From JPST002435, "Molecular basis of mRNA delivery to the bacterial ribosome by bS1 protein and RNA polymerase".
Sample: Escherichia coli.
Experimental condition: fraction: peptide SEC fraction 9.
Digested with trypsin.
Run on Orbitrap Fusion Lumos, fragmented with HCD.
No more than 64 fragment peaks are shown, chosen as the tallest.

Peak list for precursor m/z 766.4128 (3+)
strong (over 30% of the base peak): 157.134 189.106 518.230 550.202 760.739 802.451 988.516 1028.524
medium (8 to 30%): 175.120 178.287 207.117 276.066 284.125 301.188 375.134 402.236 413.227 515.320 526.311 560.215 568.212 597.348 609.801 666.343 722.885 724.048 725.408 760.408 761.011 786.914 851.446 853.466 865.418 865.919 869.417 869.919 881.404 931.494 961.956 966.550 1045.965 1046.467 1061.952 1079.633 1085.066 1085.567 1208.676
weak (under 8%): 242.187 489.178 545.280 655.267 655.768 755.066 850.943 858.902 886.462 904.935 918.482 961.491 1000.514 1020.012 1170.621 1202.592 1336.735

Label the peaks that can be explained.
{"175.120": "y(1)", "413.227": "y(3)", "207.117": "y(3)(2+)", "526.311": "y(4)", "597.348": "y(5)", "725.408": "y(6)", "853.466": "y(7)", "966.550": "y(8)", "1079.633": "y(9)", "1208.676": "y(10)", "1336.735": "y(11)", "918.482": "y(15)(2+)", "1028.524": "y(17)(2+)", "1085.066": "y(18)(2+)", "242.187": "b(2)", "961.491": "b(8)", "545.280": "b(9)(2+)", "609.801": "b(10)(2+)", "666.343": "b(11)(2+)", "722.885": "b(12)(2+)", "786.914": "b(13)(2+)", "850.943": "b(14)(2+)", "886.462": "b(15)(2+)", "1020.012": "y(17)-17(2+)", "760.408": "p-18(3+)", "760.739": "p-17(3+)", "851.446": "b(14)(2+) 13C", "1085.567": "y(18)(2+) 13C"}

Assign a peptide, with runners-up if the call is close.
KLGYTFNHQELLQQALTHR
Match confidence: almost certain

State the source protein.
Ribonuclease 3 (rnc, P0A7Y2), residues 12 to 30.

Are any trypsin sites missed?
n = 1; after K1.